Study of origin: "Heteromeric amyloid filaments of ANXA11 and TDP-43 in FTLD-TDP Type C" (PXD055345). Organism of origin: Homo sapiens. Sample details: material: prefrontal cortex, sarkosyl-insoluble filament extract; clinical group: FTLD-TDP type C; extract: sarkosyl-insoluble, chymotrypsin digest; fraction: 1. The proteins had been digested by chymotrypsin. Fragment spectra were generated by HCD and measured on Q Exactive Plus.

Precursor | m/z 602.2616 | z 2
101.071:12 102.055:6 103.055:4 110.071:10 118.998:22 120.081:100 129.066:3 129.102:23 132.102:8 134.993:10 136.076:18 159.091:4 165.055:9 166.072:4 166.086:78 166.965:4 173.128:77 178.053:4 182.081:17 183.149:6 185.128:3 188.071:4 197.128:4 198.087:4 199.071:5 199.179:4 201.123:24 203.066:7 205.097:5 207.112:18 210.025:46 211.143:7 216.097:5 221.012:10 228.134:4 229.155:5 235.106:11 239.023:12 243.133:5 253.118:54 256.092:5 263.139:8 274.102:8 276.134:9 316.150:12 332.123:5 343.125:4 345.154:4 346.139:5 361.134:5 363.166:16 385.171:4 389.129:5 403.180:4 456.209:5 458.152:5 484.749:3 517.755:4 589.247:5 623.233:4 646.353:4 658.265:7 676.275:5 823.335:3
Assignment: SLDSADSFQSF, probability 0.99
Modified residues: none
Backbone bonds with an ion: 7 of 10
Protein: Syntaxin-binding protein 1 (STXBP1, P61764)
Location: 146-156
Taxon: Homo sapiens
Neutral mass: 1202.509 Da
Matched peaks: {"166.086": "y1 +F", "253.118": "y2 +S", "201.123": "b2 +SL", "316.150": "b3 +D", "403.180": "b4 +S", "589.247": "b6 +AD", "676.275": "b7 +S", "235.106": "y2-H2O", "363.166": "y3-H2O", "385.171": "b4-H2O", "456.209": "b5-H2O", "658.265": "b7-H2O", "173.128": "a2", "198.087": "internal-QS-H2O", "203.066": "internal-DS", "216.097": "internal-QS", "256.092": "internal-DSA-H2O", "274.102": "internal-DSA", "276.134": "internal-FQ", "361.134": "internal-SADS", "389.129": "internal-DSAD", "101.071": "immonium Q", "120.081": "immonium F"}